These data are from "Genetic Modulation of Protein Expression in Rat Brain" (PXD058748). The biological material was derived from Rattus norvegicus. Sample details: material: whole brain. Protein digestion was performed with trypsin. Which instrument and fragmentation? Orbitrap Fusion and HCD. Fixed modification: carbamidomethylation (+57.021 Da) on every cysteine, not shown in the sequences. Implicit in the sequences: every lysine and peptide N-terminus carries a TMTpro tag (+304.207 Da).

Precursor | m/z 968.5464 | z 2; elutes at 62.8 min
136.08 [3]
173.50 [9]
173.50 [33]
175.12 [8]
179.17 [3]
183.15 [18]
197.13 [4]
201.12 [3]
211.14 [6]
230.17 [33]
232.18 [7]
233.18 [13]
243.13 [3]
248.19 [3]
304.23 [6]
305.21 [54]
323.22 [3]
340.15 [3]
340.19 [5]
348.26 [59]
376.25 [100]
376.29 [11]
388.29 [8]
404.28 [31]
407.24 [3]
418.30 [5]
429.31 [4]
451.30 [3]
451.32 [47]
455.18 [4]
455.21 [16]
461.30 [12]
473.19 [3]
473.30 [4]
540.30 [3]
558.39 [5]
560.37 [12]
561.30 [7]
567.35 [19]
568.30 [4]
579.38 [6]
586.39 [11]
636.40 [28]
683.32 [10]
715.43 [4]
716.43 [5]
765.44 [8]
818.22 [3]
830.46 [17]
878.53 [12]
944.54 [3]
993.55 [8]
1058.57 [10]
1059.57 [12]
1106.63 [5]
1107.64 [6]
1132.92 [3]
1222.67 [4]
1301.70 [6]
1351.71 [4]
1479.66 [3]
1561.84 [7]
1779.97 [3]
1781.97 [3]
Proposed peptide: APIEDLDLEGQK (prob. 99%)
Modifications: only the fixed ones | Calculated monoisotopic mass: 1935.0810 Da | Precursor error: -1.4 ppm | Bond coverage: 11 of 11 | From protein: Triple functional domain protein (Trio, F1M0Z1) | Residues: 270-281 | Neutral mass: 1935.078 Da | Order not fixed by the main ion series: none
Fragment assignments:
183.15 → int PI-CO
211.14 → int PI
243.13 → int IE
305.21 → intact tag
340.19 → int PIE
348.26 → a1
376.25 → b1
451.32 → y1
455.21 → int PIED
473.19 → int EDLD
473.30 → b2
558.39 → a3
568.30 → int PIEDL
579.38 → y2
586.39 → b3
636.40 → y3
683.32 → int PIEDLD
715.43 → b4
765.44 → y4
830.46 → b5
878.53 → y5
993.55 → y6
1058.57 → b7
1059.57 → b7 iso1
1106.63 → y7
1107.64 → y7 iso1